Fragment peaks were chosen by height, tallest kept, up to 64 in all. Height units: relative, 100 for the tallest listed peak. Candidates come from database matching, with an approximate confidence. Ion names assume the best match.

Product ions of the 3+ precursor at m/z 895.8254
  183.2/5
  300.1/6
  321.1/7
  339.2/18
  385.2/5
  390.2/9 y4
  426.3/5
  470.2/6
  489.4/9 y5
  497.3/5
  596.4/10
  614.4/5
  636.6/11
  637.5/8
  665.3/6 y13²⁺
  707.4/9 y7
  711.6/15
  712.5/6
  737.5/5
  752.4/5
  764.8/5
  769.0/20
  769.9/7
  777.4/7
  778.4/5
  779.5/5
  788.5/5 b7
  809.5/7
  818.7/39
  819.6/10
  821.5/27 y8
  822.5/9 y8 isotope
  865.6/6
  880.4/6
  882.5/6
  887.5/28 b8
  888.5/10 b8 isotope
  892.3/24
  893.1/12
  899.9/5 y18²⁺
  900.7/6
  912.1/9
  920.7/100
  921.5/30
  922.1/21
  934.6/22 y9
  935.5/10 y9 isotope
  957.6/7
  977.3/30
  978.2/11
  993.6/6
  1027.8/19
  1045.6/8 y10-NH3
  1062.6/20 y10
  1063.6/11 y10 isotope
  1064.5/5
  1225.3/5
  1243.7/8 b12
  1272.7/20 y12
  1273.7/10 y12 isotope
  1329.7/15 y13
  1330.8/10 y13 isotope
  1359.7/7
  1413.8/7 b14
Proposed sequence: YKPIQSAVPGTTLGPIQINAFVGGEK
Est. probability: 99%
Other candidates: none
Mods: none | Molecular formula: C123H197N31O36 | Theoretical neutral mass: 2684.4538 Da | Precursor error: +0.2 ppm | Bond coverage: 11 of 25 | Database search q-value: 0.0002 | Order not fixed by the main ion series: Y1-A7, P9-T12, P15-I16, A20-F21, G23-K26

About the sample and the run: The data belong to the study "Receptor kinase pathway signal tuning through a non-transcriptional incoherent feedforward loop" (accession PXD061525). Derived from Arabidopsis thaliana. Anti-GFP immunoprecipitation of MAKR5-GFP, SDS-PAGE, in-gel trypsin digestion (5 lane slices for shotgun, or MAKR5 band for phospho analysis); nano-LC C18 on an Orbitrap Fusion, DDA top speed, HCD, ion-trap MS2. Sample conditions: treatment: CLE45 peptide; material: roots; dose: 20 nM; time: 3 h treatment; extract: anti-GFP immunoprecipitate, gel lane 15-250 kDa. Digestion protease: trypsin. MS/MS acquired on Orbitrap Fusion. The fragment scans are low resolution (about ±0.5 m/z).